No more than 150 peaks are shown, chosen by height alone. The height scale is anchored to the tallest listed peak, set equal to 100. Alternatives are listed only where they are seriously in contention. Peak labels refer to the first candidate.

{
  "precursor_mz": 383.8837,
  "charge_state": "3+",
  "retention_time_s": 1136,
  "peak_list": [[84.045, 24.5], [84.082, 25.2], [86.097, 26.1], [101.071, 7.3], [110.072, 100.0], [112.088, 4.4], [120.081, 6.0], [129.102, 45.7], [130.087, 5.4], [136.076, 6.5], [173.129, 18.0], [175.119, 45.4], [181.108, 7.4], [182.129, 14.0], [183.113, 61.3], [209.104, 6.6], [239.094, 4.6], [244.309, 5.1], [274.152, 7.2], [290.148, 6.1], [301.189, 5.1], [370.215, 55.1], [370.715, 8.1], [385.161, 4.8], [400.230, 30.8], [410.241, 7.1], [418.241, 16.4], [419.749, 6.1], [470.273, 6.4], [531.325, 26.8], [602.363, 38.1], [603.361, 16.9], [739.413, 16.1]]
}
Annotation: y1 = 175.119 | y2 = 290.148 | y3 = 418.241 | y4 = 531.325 | y5 = 602.363 | y6(2+) = 370.215 | y7(2+) = 419.749 | y8(2+) = 470.273 | y3-H2O = 400.230 | a1 = 84.045 | a2 = 183.113 | internal HA-CO = 181.108 | internal HA = 209.104 | imm. K-NH3 = 84.082 | imm. L/I = 86.097 | imm. Q = 101.071 | imm. H = 110.072 | imm. R-NH3 = 112.088 | y6(2+) M+1 = 370.715 | y5 M+1 = 603.361
Candidate sequences:
1. [Gln->pyro-Glu]-QVTVHALKDR, 99%
Calculated mass: 1148.6302 Da
Precursor mass error: -0.8 ppm
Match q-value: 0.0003
From protein: Filamin-A (DPMN_032751, A0A9D4RKE0)
Residues: 543-552
Species: Dreissena polymorpha
Precursor neutral mass: 1148.629 Da
Order not fixed by the main ion series: Q1-V2

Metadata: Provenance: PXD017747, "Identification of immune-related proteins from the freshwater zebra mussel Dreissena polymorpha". Sample: Dreissena polymorpha. Digest: trypsin. Mass spectrometer used: Q Exactive HF.